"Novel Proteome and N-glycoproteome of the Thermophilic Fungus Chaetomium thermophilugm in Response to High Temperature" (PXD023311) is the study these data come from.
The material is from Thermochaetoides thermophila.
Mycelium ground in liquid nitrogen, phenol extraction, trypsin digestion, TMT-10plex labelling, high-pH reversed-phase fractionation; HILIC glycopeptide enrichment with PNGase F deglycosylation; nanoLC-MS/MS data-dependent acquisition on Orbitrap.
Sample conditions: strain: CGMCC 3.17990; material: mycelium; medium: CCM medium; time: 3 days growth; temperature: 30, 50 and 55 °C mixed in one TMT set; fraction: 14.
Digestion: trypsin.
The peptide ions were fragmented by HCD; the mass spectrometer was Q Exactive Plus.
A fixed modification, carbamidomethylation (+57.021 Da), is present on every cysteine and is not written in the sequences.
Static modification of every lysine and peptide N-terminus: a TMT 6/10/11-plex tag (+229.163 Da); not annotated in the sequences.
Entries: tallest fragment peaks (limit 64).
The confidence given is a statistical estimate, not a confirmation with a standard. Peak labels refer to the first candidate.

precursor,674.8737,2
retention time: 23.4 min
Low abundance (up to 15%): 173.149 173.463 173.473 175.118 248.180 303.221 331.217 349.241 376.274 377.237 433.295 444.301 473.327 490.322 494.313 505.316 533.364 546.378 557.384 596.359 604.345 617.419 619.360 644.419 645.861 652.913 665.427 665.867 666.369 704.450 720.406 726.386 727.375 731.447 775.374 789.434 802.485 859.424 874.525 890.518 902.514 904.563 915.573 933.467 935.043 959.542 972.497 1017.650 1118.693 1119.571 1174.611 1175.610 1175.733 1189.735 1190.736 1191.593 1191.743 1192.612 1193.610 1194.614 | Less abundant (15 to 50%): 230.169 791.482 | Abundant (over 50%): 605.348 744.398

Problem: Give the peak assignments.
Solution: 175.118: y1, 744.398: y7, 859.424: y8, 377.237: b1, 490.322: b2, 605.348: b3, 789.434: b5, 902.514: b6, 959.542: b7, 726.386: y7-H2O, 727.375: y7-NH3, 349.241: a1, 874.525: a6, 665.867: prec-H2O++, 230.169: cleaved tag, 666.369: prec-H2O++ 13C

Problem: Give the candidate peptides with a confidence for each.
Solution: FLDPSLGSQR (very high)
Probable co-eluting peptide: TLISSAIGK (2+, m/z 674.43): 376.274: y1, 433.295: y2, 444.301: b2, 546.378: y3, 557.384: b3, 617.419: y4, 644.419: b4, 704.450: y5, 731.447: b5, 791.482: y6, 802.485: b6, 904.563: y7, 915.573: b7, 1017.650: y8